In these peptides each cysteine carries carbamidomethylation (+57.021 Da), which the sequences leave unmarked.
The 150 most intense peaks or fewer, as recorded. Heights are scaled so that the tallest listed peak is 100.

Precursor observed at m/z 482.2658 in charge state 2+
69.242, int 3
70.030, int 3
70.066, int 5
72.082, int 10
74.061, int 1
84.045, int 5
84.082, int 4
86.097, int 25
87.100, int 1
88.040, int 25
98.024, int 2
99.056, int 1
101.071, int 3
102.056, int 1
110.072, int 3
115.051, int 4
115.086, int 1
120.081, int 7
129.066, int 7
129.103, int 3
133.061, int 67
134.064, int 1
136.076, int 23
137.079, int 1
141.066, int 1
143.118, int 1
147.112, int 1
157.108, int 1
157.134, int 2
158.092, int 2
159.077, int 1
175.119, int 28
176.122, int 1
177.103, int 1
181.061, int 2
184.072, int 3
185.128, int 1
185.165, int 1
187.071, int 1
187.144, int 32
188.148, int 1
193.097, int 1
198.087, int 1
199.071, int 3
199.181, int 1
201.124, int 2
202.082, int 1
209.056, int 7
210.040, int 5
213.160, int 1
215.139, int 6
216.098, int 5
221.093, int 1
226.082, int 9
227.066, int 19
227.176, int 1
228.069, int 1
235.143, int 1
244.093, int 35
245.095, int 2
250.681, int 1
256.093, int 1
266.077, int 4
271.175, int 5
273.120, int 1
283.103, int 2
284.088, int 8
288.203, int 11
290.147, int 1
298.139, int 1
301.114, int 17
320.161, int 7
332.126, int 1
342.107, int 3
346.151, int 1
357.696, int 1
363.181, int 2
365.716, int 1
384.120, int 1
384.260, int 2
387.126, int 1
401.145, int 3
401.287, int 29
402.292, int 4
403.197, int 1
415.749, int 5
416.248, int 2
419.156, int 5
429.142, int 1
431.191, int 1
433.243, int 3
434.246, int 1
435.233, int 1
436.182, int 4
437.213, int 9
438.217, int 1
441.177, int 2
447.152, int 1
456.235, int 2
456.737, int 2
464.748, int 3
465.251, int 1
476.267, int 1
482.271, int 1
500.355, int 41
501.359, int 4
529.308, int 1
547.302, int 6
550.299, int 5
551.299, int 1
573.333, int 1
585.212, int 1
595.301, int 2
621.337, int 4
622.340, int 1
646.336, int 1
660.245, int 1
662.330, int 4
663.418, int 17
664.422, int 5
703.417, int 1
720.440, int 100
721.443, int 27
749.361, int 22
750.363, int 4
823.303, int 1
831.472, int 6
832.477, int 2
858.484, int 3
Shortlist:
1. DQGYVILR, weak, 50%
2. DQGYVIIR, weak, 50%
These differ only by I and L, which have the same mass.
Precursor neutral mass: 962.517 Da
Fragment annotation (top candidate): V immonium at 72.082 | Q-NH3 immonium at 84.045 | L/I immonium at 86.097 | L/I immonium isotope at 87.100 | a1+ at 88.040 | Q immonium at 101.071 | Y immonium at 136.076 | Y immonium isotope at 137.079 | y1-H2O+ at 157.108 | y1-NH3+ at 158.092 | y1+ at 175.119 | y1+ isotope at 176.122 | internal VI-CO at 185.165 | internal GY-CO at 193.097 | internal IL-CO at 199.181 | internal VI at 213.160 | a2+ at 216.098 | internal GY at 221.093 | b2-H2O+ at 226.082 | b2-NH3+ at 227.066 | internal IL at 227.176 | b2-NH3+ isotope at 228.069 | b2+ at 244.093 | b2+ isotope at 245.095 | y4++ at 250.681 | y2-NH3+ at 271.175 | a3+ at 273.120 | b3-H2O+ at 283.103 | b3-NH3+ at 284.088 | y2+ at 288.203 | b3+ at 301.114 | internal GYV at 320.161 | y3-NH3+ at 384.260 | y3+ at 401.287 | y3+ isotope at 402.292 | internal GYVI at 433.243 | internal GYVI isotope at 434.246 | b4-NH3+ at 447.152 | y4+ at 500.355 | y4+ isotope at 501.359 | y5+ at 663.418 | y5+ isotope at 664.422 | y6-NH3+ at 703.417 | y6+ at 720.440 | y6+ isotope at 721.443 | y7-NH3+ at 831.472 | y7-NH3+ isotope at 832.477

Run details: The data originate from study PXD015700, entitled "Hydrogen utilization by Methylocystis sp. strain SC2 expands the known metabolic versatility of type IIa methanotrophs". The biological material was derived from Methylocystis hydrogenophila. Experimental condition: strain: SC2; material: cells. Proteins were digested with trypsin. Acquired on Q Exactive.